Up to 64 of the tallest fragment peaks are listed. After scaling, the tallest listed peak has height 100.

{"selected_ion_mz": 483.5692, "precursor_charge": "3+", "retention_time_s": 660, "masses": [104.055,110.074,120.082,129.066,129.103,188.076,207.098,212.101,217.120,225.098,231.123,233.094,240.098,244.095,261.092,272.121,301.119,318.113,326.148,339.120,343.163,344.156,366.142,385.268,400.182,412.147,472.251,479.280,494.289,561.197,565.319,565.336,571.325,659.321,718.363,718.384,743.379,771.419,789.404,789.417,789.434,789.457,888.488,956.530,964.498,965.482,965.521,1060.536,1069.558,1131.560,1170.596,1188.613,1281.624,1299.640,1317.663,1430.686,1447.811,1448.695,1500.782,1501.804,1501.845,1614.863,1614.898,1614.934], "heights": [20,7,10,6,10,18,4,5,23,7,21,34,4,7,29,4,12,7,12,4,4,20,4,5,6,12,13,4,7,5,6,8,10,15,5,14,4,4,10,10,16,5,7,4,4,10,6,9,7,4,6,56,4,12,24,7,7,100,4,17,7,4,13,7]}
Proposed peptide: MEGAGDVAFVKHST, almost certain
Elemental formula: C62H97N17O21S
Backbone bonds with an ion: 11 of 13
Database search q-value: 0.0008
From protein: Serotransferrin (TF, Q29443)
Residues: 219-232
Species: Bos taurus
Order taken from the database: G5-D6, S13-T14
Peak assignments: 104.055 M immonium, 110.074 H immonium, 120.082 F immonium, 129.066 int. GA, 207.098 y2, 225.098 int. HS, 233.094 a2, 244.095 int. AGD, 261.092 b2, 318.113 b3, 326.148 y3-18, 343.163 int. AGDV, 344.156 y3, 472.251 y4, 561.197 b6, 571.325 y5, 659.321 y13^2, 718.384 y6, 771.419 y7-18, 789.417 y7, 888.488 y8, 1060.536 y10, 1131.560 y11, 1170.596 y12-18, 1188.613 y12, 1299.640 y13-18, 1317.663 y13

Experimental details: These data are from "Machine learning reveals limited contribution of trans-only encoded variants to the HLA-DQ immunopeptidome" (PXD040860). This one is from Homo sapiens. Sample details: run type: fraction series; strain: IHW09090; material: HLA-homozygous B lymphoblastoid cells; medium: RPMI with 15% fetal bovine serum and sodium pyruvate; extract: HLA-DQ-bound peptides (SPVL3 antibody affinity eluate); fraction: RP-HPLC fraction 18. Proteolytic digestion was not part of the sample preparation. Acquisition instrument: TripleTOF 5600.